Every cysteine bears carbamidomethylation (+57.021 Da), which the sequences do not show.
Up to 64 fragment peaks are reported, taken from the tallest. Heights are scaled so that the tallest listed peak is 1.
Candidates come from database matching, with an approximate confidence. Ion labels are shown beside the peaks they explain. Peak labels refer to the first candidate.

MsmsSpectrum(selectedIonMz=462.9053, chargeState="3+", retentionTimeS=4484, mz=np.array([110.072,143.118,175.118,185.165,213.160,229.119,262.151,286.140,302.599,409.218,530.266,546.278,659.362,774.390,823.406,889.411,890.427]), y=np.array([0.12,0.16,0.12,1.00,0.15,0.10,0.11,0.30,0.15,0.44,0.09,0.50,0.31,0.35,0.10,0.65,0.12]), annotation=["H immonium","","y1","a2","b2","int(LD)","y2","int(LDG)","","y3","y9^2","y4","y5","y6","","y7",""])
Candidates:
#1 VLDGIDDIHFSR (secure)
Chemical formula: C61H95N17O20
Monoisotopic mass: 1385.6939 Da
Precursor mass error: +0.1 ppm
Share of listed intensity explained: 89%
Bonds covered: 9 of 11
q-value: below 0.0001
Precursor neutral mass: 1385.694 Da
Order not shown by the fragments: V1-L2, G4-I5

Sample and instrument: This sample is of Microbacterium sp. origin. Peptides were produced with trypsin as the protease. Instrument used: Q Exactive HF.